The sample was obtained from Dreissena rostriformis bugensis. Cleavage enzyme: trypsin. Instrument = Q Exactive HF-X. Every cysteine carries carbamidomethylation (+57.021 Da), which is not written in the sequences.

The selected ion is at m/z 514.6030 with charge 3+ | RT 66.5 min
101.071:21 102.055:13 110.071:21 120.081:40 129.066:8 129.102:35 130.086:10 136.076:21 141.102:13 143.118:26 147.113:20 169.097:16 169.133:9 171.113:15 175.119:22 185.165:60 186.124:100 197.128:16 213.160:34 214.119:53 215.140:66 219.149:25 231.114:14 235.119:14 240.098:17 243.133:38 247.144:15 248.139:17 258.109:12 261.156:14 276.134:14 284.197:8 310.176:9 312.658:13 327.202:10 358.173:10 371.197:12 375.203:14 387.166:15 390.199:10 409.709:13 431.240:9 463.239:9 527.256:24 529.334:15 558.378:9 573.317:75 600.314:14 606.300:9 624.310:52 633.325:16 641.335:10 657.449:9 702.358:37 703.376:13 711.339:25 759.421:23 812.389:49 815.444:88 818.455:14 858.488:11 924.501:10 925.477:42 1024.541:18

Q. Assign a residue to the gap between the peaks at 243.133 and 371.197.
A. Spacing 128.064 -> glutamine (Q), residue mass 128.059.

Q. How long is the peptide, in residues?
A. Length: 13 residues.

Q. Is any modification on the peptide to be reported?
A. None.

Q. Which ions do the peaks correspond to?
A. 147.11 is y1 +K, 261.16 is y2 +N, 390.20 is y3 +E, 527.26 is y4 +H, 624.31 is y5 +P, 312.66 is y5^2+, 711.34 is y6 +S, 812.39 is y7 +T, 925.48 is y8 +L, 463.24 is y8^2+, 1024.54 is y9 +V, 243.13 is b2 +IE, 371.20 is b3 +Q, 641.34 is b11^2+, 129.10 is y1-H2O, 130.09 is y1-NH3, 606.30 is y5-H2O, 215.14 is a2, 375.20 is QFV internal, 101.07 is imm(Q), 102.06 is imm(E), 110.07 is imm(H), 120.08 is imm(F)

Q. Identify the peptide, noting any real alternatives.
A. IEQFVLTSPHENK
Certainty: firm